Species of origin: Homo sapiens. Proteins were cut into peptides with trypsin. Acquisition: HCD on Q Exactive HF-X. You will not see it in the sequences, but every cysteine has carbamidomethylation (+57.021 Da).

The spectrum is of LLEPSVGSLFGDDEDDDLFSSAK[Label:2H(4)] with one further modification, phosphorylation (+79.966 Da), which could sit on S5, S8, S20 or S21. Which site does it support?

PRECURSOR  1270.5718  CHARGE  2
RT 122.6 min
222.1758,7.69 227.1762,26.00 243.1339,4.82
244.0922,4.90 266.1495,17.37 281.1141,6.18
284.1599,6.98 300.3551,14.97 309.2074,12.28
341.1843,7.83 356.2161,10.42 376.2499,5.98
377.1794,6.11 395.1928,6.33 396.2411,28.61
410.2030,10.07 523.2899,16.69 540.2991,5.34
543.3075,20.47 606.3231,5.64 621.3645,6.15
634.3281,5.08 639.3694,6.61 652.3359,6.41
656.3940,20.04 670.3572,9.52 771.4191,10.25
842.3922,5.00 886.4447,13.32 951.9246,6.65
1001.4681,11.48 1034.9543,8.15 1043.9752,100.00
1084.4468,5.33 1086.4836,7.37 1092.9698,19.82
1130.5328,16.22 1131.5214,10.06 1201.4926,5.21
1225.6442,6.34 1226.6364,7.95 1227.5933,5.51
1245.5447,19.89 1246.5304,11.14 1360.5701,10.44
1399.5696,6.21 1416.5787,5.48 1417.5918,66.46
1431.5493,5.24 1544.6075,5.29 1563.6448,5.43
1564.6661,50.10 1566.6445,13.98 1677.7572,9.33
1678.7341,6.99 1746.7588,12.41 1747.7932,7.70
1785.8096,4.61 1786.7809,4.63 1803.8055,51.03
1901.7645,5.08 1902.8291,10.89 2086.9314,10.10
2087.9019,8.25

S8, not S5, is consistent with b5 at 540.2991 and y17 at 1901.7645. y4 at 396.2411, y13 at 1417.5918 and y14 at 1564.6661 can be explained by S8 but not by S20. The modification must be on S8, not on S21, to fit y4 at 396.2411, y13 at 1417.5918 and y14 at 1564.6661. The answer is S8, corresponding to LLEPSVGS[Phospho]LFGDDEDDDLFSSAK[Label:2H(4)].

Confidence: 99%
Matched peaks: 222.1758 (y2), 227.1762 (b2), 243.1339 (internal LE), 266.1495 (internal PSV-H2O), 284.1599 (internal PSV), 309.2074 (y3), 341.1843 (internal PSVG), 356.2161 (b3), 396.2411 (y4), 540.2991 (b5), 543.3075 (y5), 621.3645 (b6-H2O), 639.3694 (b6), 656.3940 (y6), 771.4191 (y7), 886.4447 (y8), 951.9246 (y18-H3PO4++), 1001.4681 (y9), 1043.9752 (y20-H3PO4++), 1084.4468 (y20-NH3++), 1092.9698 (y20++), 1130.5328 (y10), 1245.5447 (y11), 1360.5701 (y12), 1399.5696 (y13-H2O), 1417.5918 (y13), 1564.6661 (y14), 1677.7572 (y15), 1746.7588 (y16-H3PO4), 1786.7809 (b17-H3PO4), 1803.8055 (y17-H3PO4), 1901.7645 (y17), 1902.8291 (y18-H3PO4), 2086.9314 (y20-H3PO4)